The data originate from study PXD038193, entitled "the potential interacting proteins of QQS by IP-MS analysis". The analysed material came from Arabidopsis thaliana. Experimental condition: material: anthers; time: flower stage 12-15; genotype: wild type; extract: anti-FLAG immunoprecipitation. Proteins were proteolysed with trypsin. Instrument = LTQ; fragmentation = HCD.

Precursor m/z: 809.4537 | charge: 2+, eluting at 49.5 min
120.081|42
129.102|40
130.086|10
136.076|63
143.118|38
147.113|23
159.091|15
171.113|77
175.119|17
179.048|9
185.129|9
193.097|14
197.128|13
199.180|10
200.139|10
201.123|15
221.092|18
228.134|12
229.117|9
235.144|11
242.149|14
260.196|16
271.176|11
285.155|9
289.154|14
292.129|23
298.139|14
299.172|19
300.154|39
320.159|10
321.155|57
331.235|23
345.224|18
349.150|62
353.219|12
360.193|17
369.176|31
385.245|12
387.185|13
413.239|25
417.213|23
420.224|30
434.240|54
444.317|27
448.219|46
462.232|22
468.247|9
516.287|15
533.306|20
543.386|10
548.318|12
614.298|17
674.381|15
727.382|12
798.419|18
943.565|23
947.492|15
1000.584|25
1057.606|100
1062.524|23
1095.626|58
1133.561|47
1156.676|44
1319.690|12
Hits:
- IGAGYVGGPTMAVIALK	0.99
Elemental formula: C74H124N18O20S | Cleavages seen: 12 of 16 | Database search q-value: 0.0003 | Precursor neutral mass: 1616.893 Da | Specificity: one end was not made by the enzyme | Residues the ladder does not order: I1-G2, P9-A12
Assigned peaks: 129.10 y1-H2O | 130.09 y1-NH3 | 136.08 immonium Y | 143.12 a2 | 147.11 y1 | 171.11 b2 | 242.15 b3 | 260.20 y2 | 271.18 a4 | 292.13 int. AGY | 299.17 b4 | 320.16 int. GYV | 331.24 y3 | 349.15 int. GAGY | 434.24 a5 | 444.32 y4 | 462.23 b5 | 543.39 y5 | 943.57 y9 | 1000.58 y10 | 1057.61 y11 | 1156.68 y12